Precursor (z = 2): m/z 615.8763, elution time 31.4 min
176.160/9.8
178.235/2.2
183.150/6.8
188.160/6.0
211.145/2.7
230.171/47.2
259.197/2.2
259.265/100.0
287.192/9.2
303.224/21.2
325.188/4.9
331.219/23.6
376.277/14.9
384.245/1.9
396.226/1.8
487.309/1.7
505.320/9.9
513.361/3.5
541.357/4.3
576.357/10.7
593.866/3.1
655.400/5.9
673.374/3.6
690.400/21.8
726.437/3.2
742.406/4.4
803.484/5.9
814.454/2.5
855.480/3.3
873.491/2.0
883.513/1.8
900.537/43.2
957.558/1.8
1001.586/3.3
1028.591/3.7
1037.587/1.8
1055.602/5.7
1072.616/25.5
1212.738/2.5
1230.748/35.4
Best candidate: [+229.1629]-TPINAEK[+229.1629]
Match probability: 0.99
PTMs: a TMT 6/10/11-plex tag on the N-terminus and a TMT 6/10/11-plex tag on K7; Elemental formula: C49[13C]8H97N11[15N]2O16; Error: -0.4 ppm; Matched intensity: 58%; Backbone bonds with an ion: 6 of 6; Protein: Glucose 1-dehydrogenase (gdh, P12310); Precursor neutral mass: 1229.738 Da; Termini: one end was not made by the enzyme; Order taken from the database: none
Matched peaks: 230.171 is cleaved tag | 900.537 is y6 | 1230.748 is prec | 331.219 is b1 | 690.400 is y4 | 303.224 is a1 | 376.277 is y1 | 576.357 is y3 | 505.320 is y2 | 655.400 is b4 | 803.484 is y5 | 325.188 is internal-PIN | 541.357 is b3 | 673.374 is y4-NH3 | 513.361 is a3 | 855.480 is b6 | 726.437 is b5 | 883.513 is y6-NH3 | 396.226 is internal-PINA | 487.309 is y2-H2O

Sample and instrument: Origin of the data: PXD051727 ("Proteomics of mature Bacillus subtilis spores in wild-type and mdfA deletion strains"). The sample material stems from Bacillus subtilis PY79. Recorded for this sample: strain: PY79; material: mature spores; extract: high pH reversed-phase peptide fraction; fraction: 4. Proteins were proteolysed with trypsin. The experiment used Orbitrap Fusion as its mass spectrometer.